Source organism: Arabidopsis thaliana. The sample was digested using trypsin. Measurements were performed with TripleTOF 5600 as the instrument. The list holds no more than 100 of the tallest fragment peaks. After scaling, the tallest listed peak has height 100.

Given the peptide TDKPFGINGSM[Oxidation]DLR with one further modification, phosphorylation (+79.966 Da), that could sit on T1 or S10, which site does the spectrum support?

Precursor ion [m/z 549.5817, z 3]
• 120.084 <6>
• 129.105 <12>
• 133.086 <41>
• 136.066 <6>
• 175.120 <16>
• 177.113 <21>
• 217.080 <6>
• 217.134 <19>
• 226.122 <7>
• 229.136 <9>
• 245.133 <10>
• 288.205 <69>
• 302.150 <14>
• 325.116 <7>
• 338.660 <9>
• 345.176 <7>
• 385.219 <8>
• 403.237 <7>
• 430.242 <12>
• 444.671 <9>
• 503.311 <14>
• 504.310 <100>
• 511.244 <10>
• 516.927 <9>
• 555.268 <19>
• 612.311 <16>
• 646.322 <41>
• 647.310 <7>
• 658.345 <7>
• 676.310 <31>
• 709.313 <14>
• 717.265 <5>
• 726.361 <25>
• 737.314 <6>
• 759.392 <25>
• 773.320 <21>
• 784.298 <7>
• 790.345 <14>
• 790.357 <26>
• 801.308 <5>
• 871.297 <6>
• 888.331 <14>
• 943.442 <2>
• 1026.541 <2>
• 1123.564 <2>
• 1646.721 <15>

The modification lies on S10, hence TDKPFGINGS[Phospho]M[Oxidation]DLR. With the modification on S10 there is a fit to b6 at 646.322, b7 at 759.392 and y7 at 888.331; with it on T1 there is not.

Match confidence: near certain, 99%
Labelled peaks: y1 at 175.120, b2 at 217.080, y2 at 288.205, int(PFG) at 302.150, y6-H3PO4²⁺ at 338.660, b3 at 345.176, y3-H2O at 385.219, y3 at 403.237, y7²⁺ at 444.671, parent-H3PO4³⁺ at 516.927, b6 at 646.322, y6-H3PO4 at 676.310, y5 at 717.265, b7 at 759.392, y7-H3PO4 at 790.357, y7-NH3 at 871.297, y7 at 888.331, parent at 1646.721